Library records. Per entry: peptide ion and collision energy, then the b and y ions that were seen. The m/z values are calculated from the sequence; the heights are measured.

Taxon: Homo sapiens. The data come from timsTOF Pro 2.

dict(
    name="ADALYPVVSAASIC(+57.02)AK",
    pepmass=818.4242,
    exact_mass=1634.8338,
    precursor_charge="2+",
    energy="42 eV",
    mz_values=[1265.656, 1145.584, 1102.593, 1058.552, 1005.540, 916.477, 906.471, 829.445, 807.403, 730.377, 720.371, 649.334, 631.309, 578.297, 534.256, 491.265, 378.181, 371.193, 258.108],
    intensity_values=[178, 71, 999, 46, 224, 129, 109, 129, 165, 151, 195, 124, 102, 224, 302, 117, 165, 651, 185],
    annotation=["y12", "b12", "y11", "b11", "y10", "b9", "y9", "b8", "y8", "b7", "y7", "y6", "b6", "y5", "b5", "y4", "y3", "b4", "b3"]
)

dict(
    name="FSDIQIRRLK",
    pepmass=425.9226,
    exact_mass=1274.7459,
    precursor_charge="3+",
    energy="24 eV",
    mz_values=[572.399, 564.846, 521.330, 463.817, 407.275, 343.245],
    intensity_values=[348, 956, 856, 999, 862, 714],
    annotation=["y4", "y9 2+", "y8 2+", "y7 2+", "y6 2+", "y5 2+"]
)

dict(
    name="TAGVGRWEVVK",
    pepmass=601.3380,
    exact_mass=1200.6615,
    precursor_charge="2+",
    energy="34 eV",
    mz_values=[1100.621, 1055.563, 1029.584, 956.495, 873.494, 857.426, 728.384, 542.305, 474.292, 329.182, 246.181, 230.114],
    intensity_values=[107, 684, 375, 999, 714, 797, 107, 725, 761, 541, 59, 327],
    annotation=["y10", "b10", "y9", "b9", "y7", "b8", "b7", "b6", "y4", "b4", "y2", "b3"]
)

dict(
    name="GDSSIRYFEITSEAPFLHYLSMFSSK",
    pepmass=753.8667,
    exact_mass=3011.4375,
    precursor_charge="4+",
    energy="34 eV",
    mz_values=[1485.686, 1456.729, 1359.677, 1356.643, 1273.107, 1269.611, 1212.608, 1207.587, 1199.077, 1168.563, 1107.529, 1099.524, 1055.479, 1044.011, 979.490, 962.465, 926.437, 922.948, 872.424, 828.908, 827.391, 799.402, 779.368, 778.865, 764.387, 728.868, 686.318, 680.342, 678.825, 635.309, 616.305, 606.808, 599.286, 584.785, 550.266, 528.243, 468.245, 463.722, 460.204, 390.188, 347.120, 321.177, 308.656],
    intensity_values=[186, 140, 111, 107, 103, 19, 105, 101, 166, 258, 128, 243, 618, 193, 256, 210, 364, 903, 999, 492, 210, 293, 329, 272, 484, 873, 157, 147, 278, 413, 122, 289, 245, 69, 210, 268, 168, 207, 163, 165, 186, 170, 176],
    annotation=["b13", "y12", "y11", "b12", "b22 2+", "b11", "y10", "b21 2+", "y20 2+", "b10", "b19 2+", "y9", "b9", "y18 2+", "y17 2+", "y8", "b8", "y16 2+", "y15 2+", "y14 2+", "b15 2+", "y7", "b7", "b14 2+", "y13 2+", "y12 2+", "y6", "y11 2+", "b12 2+", "b11 2+", "b6", "y10 2+", "y5", "b10 2+", "y9 2+", "b9 2+", "y4", "b8 2+", "b5", "b7 2+", "b4", "y3", "b6 2+"]
)

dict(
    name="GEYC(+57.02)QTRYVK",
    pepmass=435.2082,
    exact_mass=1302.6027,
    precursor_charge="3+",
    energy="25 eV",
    mz_values=[954.483, 794.452, 666.393, 623.798, 565.346, 559.277, 529.722, 477.745, 409.245],
    intensity_values=[345, 495, 413, 454, 381, 999, 45, 863, 372],
    annotation=["y7", "y6", "y5", "y9 2+", "y4", "y8 2+", "b8 2+", "y7 2+", "y3"]
)

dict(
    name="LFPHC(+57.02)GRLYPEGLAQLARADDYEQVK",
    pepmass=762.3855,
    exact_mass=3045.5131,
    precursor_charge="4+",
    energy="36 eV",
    mz_values=[1272.626, 1144.572, 1123.538, 981.509, 967.437, 951.981, 838.934, 810.423, 781.373, 718.362, 666.346, 655.302, 572.790, 495.271, 491.258, 374.240, 261.160],
    intensity_values=[643, 524, 286, 782, 342, 580, 803, 531, 461, 887, 454, 971, 999, 580, 678, 615, 957],
    annotation=["b22 2+", "b9", "y9", "b8", "y8", "y17 2+", "y15 2+", "y14 2+", "y6", "y12 2+", "y5", "b5", "b9 2+", "b4", "b8 2+", "y3", "b2"]
)

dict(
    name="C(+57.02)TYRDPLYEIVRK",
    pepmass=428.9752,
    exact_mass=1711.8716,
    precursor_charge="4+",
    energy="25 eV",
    mz_values=[920.556, 906.414, 807.472, 793.330, 726.404, 696.277, 644.409, 581.250, 515.366, 460.782, 404.240, 402.282, 397.169, 348.642, 322.708, 291.129],
    intensity_values=[798, 633, 316, 288, 999, 891, 367, 862, 862, 891, 697, 481, 855, 769, 949, 460],
    annotation=["y7", "b7", "y6", "b6", "y11 2+", "b5", "y5", "b4", "y4", "y7 2+", "y6 2+", "y3", "b6 2+", "b5 2+", "y5 2+", "b4 2+"]
)

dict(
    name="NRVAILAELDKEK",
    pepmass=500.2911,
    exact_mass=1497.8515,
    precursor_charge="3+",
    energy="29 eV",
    mz_values=[1058.609, 945.525, 867.505, 832.441, 761.404, 738.462, 676.880, 667.425, 632.361, 614.861, 554.341, 519.277, 473.266, 441.257, 434.256, 416.724, 404.250, 381.206, 370.220, 369.735, 334.216, 271.151],
    intensity_values=[157, 64, 174, 442, 321, 155, 249, 338, 999, 174, 665, 257, 321, 319, 272, 115, 149, 312, 213, 191, 312, 119],
    annotation=["y9", "y8", "b8", "y7", "y6", "b7", "b12 2+", "b6", "y5", "y11 2+", "b5", "y4", "y8 2+", "b4", "b8 2+", "y7 2+", "y3", "y6 2+", "b3", "b7 2+", "b6 2+", "b2"]
)

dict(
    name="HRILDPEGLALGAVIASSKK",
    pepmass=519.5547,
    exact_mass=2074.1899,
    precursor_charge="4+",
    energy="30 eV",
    mz_values=[1044.641, 1031.563, 918.479, 860.520, 803.499, 778.451, 732.415, 672.375, 636.857, 635.362, 633.393, 551.804, 520.335, 520.309, 516.285, 459.743, 449.272, 317.200],
    intensity_values=[83, 598, 310, 643, 681, 280, 583, 553, 810, 356, 613, 182, 666, 605, 999, 999, 689, 144],
    annotation=["y11", "b9", "b8", "y9", "y8", "b15 2+", "b6", "b13 2+", "b12 2+", "b5", "y6", "b10 2+", "b4", "y5", "b9 2+", "b8 2+", "y4", "y6 2+"]
)